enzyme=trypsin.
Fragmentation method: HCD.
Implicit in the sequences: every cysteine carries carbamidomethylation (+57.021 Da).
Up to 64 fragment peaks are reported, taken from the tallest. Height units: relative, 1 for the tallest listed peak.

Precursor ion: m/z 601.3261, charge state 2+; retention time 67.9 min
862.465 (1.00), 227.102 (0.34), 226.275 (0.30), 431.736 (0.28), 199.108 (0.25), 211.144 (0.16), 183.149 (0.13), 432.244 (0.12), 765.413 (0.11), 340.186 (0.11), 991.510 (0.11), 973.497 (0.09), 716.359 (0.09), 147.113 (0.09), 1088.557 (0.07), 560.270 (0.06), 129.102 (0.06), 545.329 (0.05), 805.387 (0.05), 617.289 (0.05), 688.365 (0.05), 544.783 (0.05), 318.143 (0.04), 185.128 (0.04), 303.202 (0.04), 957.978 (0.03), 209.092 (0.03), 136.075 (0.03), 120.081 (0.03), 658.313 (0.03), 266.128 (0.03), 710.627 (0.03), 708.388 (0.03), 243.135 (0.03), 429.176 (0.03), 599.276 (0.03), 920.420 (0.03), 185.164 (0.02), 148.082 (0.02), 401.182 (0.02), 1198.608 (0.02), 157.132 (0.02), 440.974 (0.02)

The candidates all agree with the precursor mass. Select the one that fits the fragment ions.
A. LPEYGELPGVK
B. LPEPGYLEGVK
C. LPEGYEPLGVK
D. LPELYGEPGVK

Option B, LPEPGYLEGVK.

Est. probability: 0.99
Annotated peaks: 129.102 (y1-H2O+), 136.075 (Y immonium), 147.113 (y1+), 183.149 (a2+), 199.108 (internal PE-CO), 209.092 (internal PE-H2O), 211.144 (b2+), 227.102 (internal PE), 243.135 (internal LE), 303.202 (y3+), 318.143 (internal PGY), 340.186 (b3+), 431.736 (y8++), 432.244 (y4+), 544.783 (y10++), 545.329 (y5+), 560.270 (internal PGYLE), 617.289 (internal PGYLEG), 708.388 (y6+), 765.413 (y7+), 862.465 (y8+), 973.497 (y9-H2O+), 991.510 (y9+), 1088.557 (y10+)